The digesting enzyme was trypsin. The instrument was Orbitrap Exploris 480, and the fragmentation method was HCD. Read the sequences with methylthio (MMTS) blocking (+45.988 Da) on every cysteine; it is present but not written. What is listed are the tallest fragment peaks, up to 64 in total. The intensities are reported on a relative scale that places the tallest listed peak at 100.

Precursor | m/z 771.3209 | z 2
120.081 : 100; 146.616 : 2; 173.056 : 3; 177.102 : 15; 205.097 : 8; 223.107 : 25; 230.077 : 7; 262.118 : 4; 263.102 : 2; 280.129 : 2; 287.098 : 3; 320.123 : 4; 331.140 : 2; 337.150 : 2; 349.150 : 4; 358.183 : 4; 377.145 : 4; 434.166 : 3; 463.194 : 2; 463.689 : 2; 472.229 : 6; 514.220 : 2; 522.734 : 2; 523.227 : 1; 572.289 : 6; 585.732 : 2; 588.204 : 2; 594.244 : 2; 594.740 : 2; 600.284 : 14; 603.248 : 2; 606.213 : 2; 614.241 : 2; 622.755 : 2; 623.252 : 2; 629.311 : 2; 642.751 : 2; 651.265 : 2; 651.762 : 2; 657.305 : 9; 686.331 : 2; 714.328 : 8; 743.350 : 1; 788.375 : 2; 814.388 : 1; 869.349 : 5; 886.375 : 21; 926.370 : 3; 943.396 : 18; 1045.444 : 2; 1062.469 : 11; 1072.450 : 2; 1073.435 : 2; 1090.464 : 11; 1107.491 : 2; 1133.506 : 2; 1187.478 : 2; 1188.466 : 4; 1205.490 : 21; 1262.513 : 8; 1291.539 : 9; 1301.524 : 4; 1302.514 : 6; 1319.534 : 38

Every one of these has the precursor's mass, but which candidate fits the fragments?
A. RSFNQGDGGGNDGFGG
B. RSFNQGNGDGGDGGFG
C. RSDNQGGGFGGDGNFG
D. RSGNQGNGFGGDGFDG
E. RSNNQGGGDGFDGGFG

Chosen: E (RSNNQGGGDGFDGGFG). Count of matched b and y ions: 7 for A, 8 for B, 6 for C, 2 for D and 15 for E.

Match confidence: very strong
Identified fragments: 120.081 = imm. F | 1319.534 = b_14 | 223.107 = y_2 | 1205.490 = b_12 | 886.375 = b_9 | 943.396 = b_10 | 600.284 = b_5 | 1062.469 = a_11 | 1090.464 = b_11 | 657.305 = b_6 | 1291.539 = a_14 | 205.097 = y_2-18 | 714.328 = b_7 | 1262.513 = b_13 | 230.077 = int GGD | 472.229 = b_4 | 1302.514 = b_14-17 | 572.289 = a_5 | 869.349 = b_9-17 | 1188.466 = b_12-17 | 377.145 = int GDGF | 1301.524 = b_14-18 | 262.118 = y_3-18 | 358.183 = b_3 | 320.123 = int DGF | 173.056 = int GD | 926.370 = b_10-17 | 434.166 = y_5-18 | 287.098 = int GGGD | 651.762 = b_14-17^2 | 623.252 = b_13-17^2 | 622.755 = b_13-18^2 | 594.740 = b_12-17^2 | 280.129 = y_3 | 594.244 = b_12-18^2 | 463.689 = b_10-17^2 | 651.265 = b_14-18^2 | 1073.435 = b_11-17 | 263.102 = int FD | 1187.478 = b_12-18 | 629.311 = a_6 | 686.331 = a_7 | 337.150 = y_4 | 603.248 = b_12^2 | 1072.450 = b_11-18 | 463.194 = b_10-18^2